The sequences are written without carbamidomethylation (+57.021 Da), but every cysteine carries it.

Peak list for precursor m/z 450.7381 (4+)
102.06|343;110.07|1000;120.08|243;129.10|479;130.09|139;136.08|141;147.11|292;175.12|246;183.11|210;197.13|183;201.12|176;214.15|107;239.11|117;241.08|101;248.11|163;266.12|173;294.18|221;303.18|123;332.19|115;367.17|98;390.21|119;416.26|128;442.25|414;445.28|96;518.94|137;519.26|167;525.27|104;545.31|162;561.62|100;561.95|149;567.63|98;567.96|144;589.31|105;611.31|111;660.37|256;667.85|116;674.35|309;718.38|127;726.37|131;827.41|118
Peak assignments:
mz,ion
147.11,y_1 +K
294.18,y_2 +F
589.31,y_5 +SAH
726.37,y_6 +H
827.41,y_7 +T
611.31,y_11^2
667.85,y_12^2 +L
718.38,y_13^2 +T
567.63,y_16^3 +GAH
130.09,y_1-17
129.10,a_2
183.11,internal TV-18
201.12,internal TV
239.11,internal HT
266.12,internal GAH
367.17,internal GAHT
110.07,Imm-H
120.08,Imm-F
567.96,y_16^3+i
Match: VGAHTLGTVHTHSAHFK (confidence 99%)
Mods: none
Chemical formula: C80H122N26O22
Theoretical neutral mass: 1798.9227 Da
Bonds covered: 9 of 16
Protein match: Amine oxidase [copper-containing] 3 (Aoc3, O70423)
Organism: Mus musculus
Observed mass: 1798.923 Da
Residues the ladder does not order: G2-H4, G7-H10, S13-H15

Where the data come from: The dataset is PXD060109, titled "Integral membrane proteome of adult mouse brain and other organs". The biological material was derived from Mus musculus. Conditions of this sample: genotype: wild type; material: bladder; extract: integral membrane fraction (carbonate-extracted); time: adult. Enzyme: trypsin.